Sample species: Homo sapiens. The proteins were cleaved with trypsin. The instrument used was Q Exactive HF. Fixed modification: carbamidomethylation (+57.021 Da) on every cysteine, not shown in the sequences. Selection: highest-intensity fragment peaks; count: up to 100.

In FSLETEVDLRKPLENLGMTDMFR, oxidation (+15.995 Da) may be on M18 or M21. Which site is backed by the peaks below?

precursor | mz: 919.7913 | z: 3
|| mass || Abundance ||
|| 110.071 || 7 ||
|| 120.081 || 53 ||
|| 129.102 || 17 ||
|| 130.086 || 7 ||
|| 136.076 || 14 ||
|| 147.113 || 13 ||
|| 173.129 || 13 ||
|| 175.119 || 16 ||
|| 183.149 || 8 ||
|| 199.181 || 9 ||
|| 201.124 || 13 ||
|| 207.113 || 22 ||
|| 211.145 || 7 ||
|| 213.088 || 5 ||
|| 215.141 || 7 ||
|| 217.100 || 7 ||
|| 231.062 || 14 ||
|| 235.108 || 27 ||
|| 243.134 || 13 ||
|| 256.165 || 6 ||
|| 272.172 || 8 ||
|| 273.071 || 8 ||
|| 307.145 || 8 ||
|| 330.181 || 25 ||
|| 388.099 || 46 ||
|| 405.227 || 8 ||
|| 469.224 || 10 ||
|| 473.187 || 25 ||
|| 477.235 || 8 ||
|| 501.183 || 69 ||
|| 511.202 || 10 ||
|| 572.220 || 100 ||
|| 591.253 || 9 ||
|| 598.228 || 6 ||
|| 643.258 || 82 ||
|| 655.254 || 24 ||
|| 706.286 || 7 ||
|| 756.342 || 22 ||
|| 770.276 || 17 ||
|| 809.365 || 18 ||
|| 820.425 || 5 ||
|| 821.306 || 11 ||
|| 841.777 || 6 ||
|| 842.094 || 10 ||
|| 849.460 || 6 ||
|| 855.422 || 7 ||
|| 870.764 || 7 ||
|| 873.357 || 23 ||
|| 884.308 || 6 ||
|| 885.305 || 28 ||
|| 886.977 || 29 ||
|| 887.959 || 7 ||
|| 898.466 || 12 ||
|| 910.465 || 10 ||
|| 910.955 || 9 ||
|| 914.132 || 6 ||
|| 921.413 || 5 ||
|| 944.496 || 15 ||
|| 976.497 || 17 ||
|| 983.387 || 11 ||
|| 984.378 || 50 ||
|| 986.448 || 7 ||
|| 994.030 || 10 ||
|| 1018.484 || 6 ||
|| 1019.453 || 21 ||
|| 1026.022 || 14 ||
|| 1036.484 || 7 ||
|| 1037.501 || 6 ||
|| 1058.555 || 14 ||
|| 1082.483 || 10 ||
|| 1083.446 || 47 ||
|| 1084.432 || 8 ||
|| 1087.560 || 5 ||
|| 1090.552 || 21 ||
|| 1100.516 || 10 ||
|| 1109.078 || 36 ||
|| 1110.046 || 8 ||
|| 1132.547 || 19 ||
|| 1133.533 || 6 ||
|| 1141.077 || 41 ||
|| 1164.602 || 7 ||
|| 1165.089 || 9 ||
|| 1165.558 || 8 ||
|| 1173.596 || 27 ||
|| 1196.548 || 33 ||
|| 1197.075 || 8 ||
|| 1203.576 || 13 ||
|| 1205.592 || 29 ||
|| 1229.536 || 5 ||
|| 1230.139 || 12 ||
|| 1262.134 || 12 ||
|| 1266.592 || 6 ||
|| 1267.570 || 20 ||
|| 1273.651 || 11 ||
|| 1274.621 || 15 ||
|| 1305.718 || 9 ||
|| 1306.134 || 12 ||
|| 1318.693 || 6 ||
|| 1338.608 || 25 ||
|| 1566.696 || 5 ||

There is a fit between y3 at 469.224 and b19(2+) at 1087.560 and M21, and none between y3 at 469.224 and b19(2+) at 1087.560 and M18. Position of the modification: M21. Written out: FSLETEVDLRKPLENLGMTDM[Oxidation]FR.

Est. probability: 95%
Fragment matches: 120.081 (imm. F), 1083.446 (y9-NH3), 1141.077 (y19(2+)), 1109.078 (y19-CH4SO(2+)), 1205.592 (y20(2+)), 235.108 (b2), 1173.596 (b10-NH3), 330.181 (b3-H2O), 873.357 (y7), 207.113 (a2), 1090.552 (y18(2+)), 1132.547 (y19-NH3(2+)), 809.365 (y7-CH4SO), 976.497 (y16(2+)), 175.119 (y1), 944.496 (y16-CH4SO(2+)), 1058.555 (y18-CH4SO(2+)), 1026.022 (y17(2+)), 1262.134 (y21(2+)), 1230.139 (y21-CH4SO(2+)), 469.224 (y3), 910.465 (y15-NH3(2+)), 1082.483 (y9-H2O), 994.030 (y17-CH4SO(2+)), 405.227 (y3-CH4SO), 1197.075 (y20-NH3(2+)), 477.235 (b4), 217.100 (b2-H2O), 870.764 (y22(3+)), 986.448 (y8), 1036.484 (y9-CH4SO), 1318.693 (b11), 914.132 (parent-NH3(3+)), 921.413 (b8), 1229.536 (y10), 1087.560 (b19(2+)), 820.425 (b14-H2O(2+))